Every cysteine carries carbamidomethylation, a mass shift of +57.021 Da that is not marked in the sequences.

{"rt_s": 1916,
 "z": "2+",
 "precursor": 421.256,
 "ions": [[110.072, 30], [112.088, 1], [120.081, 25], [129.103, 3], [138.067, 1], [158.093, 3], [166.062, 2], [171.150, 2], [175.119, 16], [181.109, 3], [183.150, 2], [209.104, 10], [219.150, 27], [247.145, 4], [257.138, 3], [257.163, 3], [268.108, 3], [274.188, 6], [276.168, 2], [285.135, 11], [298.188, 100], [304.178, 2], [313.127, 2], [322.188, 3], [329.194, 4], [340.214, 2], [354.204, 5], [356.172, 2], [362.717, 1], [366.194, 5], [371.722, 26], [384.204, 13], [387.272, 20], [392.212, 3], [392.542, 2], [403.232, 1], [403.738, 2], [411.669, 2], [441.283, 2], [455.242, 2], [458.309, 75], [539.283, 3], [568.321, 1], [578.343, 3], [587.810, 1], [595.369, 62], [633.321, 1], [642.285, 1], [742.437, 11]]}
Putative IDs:
  VFHALVR - 99%
Modifications: none | Molecular formula: C40H64N12O8 | Matched intensity: 91% | Protein: GTP-binding protein Rit1 (RIT1, Q92963) | Location: 174-180 | Taxon: Homo sapiens
Fragment matches: 110.072 imm H, 112.088 imm R-NH3, 120.081 imm F, 158.093 y1-NH3+, 175.119 y1+, 181.109 int HA-CO, 209.104 int HA, 219.150 a2+, 247.145 b2+, 257.138 int FH-CO, 257.163 y2-NH3+, 274.188 y2+, 285.135 int FH, 298.188 y5++, 322.188 int HAL, 356.172 int FHA, 366.194 b3-H2O+, 371.722 y6++, 384.204 b3+, 387.272 y3+, 441.283 y4-NH3+, 455.242 b4+, 458.309 y4+, 568.321 b5+, 578.343 y5-NH3+, 595.369 y5+, 742.437 y6+

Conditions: The sample was taken from Homo sapiens. Frag. method: HCD.